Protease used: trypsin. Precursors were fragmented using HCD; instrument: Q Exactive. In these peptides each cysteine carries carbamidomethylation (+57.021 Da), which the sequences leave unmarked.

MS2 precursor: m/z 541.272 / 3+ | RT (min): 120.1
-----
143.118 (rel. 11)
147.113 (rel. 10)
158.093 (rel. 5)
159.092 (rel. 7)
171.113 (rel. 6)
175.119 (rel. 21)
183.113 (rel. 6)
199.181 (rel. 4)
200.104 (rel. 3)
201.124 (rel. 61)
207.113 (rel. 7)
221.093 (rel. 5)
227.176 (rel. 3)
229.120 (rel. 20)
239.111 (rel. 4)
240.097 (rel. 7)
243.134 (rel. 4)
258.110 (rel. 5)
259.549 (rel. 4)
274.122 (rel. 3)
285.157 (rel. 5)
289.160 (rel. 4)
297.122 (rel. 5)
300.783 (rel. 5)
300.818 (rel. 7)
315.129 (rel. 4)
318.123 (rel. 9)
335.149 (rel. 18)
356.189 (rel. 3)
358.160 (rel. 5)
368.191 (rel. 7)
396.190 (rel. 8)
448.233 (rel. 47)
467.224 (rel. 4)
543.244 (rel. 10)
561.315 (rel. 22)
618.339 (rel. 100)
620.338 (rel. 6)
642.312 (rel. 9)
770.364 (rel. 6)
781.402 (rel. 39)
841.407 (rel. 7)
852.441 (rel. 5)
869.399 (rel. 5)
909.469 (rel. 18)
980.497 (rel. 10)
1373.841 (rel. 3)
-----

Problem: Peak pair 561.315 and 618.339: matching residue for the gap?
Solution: A gap of 57.024 fits glycine (G), residue mass 57.021.

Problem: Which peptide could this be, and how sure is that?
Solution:
  DLEQGVAGAYGLLCR (prob. 0.99)

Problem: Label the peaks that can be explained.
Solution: 618.339 is y5, 201.124 is a2, 448.233 is y3, 781.402 is y6, 561.315 is y4, 175.119 is y1, 229.120 is b2, 335.149 is y2, 909.469 is y8, 143.118 is VA-CO internal, 980.497 is y9, 543.244 is b5, 318.123 is y2-NH3, 642.312 is b6, 240.097 is EQ-H2O internal, 841.407 is b9, 770.364 is b8, 171.113 is VA internal, 852.441 is y7, 358.160 is b3, 158.093 is y1-NH3, 297.122 is EQG-H2O internal, 221.093 is YG internal, 258.110 is EQ internal, 285.157 is QGV internal, 199.181 is LL-CO internal, 315.129 is EQG internal, 243.134 is LE internal, 200.104 is AGA internal, 227.176 is LL internal, 274.122 is LC internal

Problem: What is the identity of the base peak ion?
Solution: Assignment for m/z 618.339: y5, i.e. the last 5 residues (GLLCR), charge 1+.

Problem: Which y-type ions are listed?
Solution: y1, y2, y3, y4, y5, y6, y7, y8 and y9.

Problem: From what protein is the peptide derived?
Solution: Glyoxylate reductase/hydroxypyruvate reductase (Grhpr, A0A8J8XIM5), residues 88 to 102; the same sequence is also encoded elsewhere (other genes: 1).

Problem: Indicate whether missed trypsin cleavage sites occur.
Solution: It has none.